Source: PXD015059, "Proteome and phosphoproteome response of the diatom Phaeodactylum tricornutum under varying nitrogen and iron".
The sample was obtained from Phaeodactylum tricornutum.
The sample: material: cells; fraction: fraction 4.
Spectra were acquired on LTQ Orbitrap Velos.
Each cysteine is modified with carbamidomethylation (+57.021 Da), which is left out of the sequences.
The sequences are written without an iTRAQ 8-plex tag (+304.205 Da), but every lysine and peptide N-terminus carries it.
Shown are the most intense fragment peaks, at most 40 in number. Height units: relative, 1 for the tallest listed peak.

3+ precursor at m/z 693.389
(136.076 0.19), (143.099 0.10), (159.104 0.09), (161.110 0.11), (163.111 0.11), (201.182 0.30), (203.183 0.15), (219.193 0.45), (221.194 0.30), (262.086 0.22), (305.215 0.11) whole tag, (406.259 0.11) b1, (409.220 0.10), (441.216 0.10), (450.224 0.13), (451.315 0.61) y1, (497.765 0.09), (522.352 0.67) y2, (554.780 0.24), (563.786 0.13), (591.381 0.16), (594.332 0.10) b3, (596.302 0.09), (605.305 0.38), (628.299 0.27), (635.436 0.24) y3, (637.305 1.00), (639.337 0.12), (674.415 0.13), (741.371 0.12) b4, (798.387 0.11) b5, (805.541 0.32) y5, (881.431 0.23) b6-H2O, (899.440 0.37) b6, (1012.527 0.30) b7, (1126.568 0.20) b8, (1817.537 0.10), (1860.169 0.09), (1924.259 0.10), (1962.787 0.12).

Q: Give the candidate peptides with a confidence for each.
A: TSTM[+15.9949]GTLNM[+15.9949]LGLAK
Estimated probability: 99%

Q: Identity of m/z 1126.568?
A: Peak m/z 1126.568 -> b8: the first 8 residues (TSTMGTLN), charge 1+.

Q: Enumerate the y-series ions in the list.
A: y1, y2, y3 and y5.

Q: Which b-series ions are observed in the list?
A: b1, b3, b4, b5, b6, b7 and b8.